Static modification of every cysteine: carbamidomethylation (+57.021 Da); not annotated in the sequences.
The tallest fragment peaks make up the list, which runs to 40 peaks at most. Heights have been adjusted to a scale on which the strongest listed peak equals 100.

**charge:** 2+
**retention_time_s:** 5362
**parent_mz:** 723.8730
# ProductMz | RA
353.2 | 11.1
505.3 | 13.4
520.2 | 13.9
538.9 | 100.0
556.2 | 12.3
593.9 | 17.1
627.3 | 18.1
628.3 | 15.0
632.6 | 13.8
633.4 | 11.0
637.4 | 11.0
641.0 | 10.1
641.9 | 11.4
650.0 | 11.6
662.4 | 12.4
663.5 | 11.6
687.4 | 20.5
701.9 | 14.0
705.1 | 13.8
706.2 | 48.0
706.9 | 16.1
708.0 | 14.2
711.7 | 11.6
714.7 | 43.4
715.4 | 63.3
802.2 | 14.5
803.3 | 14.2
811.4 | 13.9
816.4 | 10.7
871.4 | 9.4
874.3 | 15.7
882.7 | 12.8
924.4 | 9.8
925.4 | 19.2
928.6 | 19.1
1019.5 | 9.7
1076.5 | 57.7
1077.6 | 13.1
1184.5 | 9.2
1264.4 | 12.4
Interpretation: ELQPPASSARFPF
Estimated probability: 99%
Could also be: n/a
Mods: none | Molecular formula: C67H99N17O19 | Calculated monoisotopic mass: 1445.7303 Da | Bonds covered: 4 of 12 | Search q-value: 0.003 | Protein match: Protocadherin alpha-6 (PCDHA6, Q9UN73) | Precursor neutral mass: 1445.731 Da | Residues the ladder does not order: E1-Q3, P4-A6, A9-F11, P12-F13
Labelled peaks:
b3-H2O	353.2
y10(2+)	538.9
y5	637.4
precursor-H2O(2+)	715.4
y7	811.4
b10-H2O	1019.5
y10	1076.5
y10+i	1077.6
b11	1184.5

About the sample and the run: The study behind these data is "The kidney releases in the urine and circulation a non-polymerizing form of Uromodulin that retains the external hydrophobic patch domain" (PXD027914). Sampled organism(s): Homo sapiens. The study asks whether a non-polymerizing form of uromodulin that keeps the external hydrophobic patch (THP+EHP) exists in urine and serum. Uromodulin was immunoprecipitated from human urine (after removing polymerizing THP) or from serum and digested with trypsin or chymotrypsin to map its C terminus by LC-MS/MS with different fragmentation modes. Recorded for this sample: method: Orbitrap Fusion Lumos, chymotrypsin digest, CID. Proteins were proteolysed with chymotrypsin. MS/MS fragmentation: CID. The fragment scans are low resolution (about ±0.5 m/z).